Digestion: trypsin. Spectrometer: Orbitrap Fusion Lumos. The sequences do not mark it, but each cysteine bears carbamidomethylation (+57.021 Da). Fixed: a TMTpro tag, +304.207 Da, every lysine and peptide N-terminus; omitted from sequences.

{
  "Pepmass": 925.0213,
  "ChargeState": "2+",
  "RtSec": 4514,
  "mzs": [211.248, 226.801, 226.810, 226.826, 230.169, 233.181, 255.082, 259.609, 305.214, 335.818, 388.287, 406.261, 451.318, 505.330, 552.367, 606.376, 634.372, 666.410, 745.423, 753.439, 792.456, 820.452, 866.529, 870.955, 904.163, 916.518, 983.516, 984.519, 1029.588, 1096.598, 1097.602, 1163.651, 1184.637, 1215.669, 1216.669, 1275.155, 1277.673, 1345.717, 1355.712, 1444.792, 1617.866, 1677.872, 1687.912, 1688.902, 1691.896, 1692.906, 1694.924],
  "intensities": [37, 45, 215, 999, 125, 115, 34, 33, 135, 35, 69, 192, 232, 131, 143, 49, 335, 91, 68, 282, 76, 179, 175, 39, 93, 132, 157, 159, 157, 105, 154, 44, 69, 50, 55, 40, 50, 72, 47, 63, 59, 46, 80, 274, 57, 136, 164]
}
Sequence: TVEWYLSNTK 99%
Molecular formula: C73[13C]14H135N15[15N]4O24; Precursor error: +0.1 ppm; Cleavages seen: 9 of 9; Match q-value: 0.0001
Assignments:
| m/z | ion |
|---|---|
| 305.214 | tag ion |
| 406.261 | b(1) |
| 451.318 | y(1) |
| 505.330 | b(2) |
| 552.367 | y(2) |
| 606.376 | a(3) |
| 634.372 | b(3) |
| 666.410 | y(3) |
| 753.439 | y(4) |
| 792.456 | a(4) |
| 820.452 | b(4) |
| 866.529 | y(5) |
| 983.516 | b(5) |
| 984.519 | b(5) 13C |
| 1029.588 | y(6) |
| 1096.598 | b(6) |
| 1215.669 | y(7) |
| 1216.669 | y(7) 13C |